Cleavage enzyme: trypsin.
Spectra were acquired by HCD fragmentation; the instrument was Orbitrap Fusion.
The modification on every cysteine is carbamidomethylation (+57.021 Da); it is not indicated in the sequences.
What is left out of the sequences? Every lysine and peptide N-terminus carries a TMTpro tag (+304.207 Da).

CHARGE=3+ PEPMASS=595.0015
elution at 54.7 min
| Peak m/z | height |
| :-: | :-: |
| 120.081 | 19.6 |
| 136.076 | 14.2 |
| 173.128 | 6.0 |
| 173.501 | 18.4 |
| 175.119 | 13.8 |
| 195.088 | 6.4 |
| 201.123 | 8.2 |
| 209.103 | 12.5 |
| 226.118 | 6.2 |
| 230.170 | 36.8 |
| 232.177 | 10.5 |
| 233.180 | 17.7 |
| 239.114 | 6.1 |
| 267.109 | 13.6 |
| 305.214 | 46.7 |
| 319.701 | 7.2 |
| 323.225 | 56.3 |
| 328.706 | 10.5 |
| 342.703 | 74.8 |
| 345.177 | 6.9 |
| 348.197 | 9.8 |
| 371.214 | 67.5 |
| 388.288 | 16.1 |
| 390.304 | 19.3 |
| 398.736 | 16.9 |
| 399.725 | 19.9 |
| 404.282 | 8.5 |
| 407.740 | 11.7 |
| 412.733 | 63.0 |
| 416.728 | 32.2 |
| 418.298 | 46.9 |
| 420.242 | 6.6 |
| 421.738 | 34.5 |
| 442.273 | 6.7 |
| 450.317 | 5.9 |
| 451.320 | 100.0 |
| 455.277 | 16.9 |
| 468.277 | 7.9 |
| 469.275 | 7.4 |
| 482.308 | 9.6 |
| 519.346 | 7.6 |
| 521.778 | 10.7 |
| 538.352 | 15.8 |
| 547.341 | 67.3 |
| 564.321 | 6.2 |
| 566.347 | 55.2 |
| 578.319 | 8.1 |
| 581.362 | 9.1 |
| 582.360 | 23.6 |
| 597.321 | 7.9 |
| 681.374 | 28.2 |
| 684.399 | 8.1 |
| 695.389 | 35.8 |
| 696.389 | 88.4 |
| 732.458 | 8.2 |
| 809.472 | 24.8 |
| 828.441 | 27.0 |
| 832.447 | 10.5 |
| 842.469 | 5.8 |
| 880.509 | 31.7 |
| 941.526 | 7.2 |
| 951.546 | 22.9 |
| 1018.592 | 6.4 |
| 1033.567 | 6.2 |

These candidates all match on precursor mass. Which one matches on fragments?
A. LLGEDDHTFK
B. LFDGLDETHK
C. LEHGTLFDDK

C, that is, LEHGTLFDDK. Ion types: b and y; matched: 2 for A, 2 for B and 12 for C.

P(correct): 99%
Fragment annotation: 451.320 [y1], 342.703 [b3^2+], 371.214 [b4^2+], 547.341 [b2], 412.733 [b5-18^2+], 566.347 [y2], 418.298 [b1], 305.214 [whole tag], 421.738 [b5^2+], 681.374 [y3], 828.441 [y4], 120.081 [imm F], 390.304 [a1], 267.109 [EH internal], 684.399 [b3], 519.346 [a2], 469.275 [b6-18^2+], 941.526 [y5], 195.088 [HG internal], 239.114 [EH-28 internal], 842.469 [b5]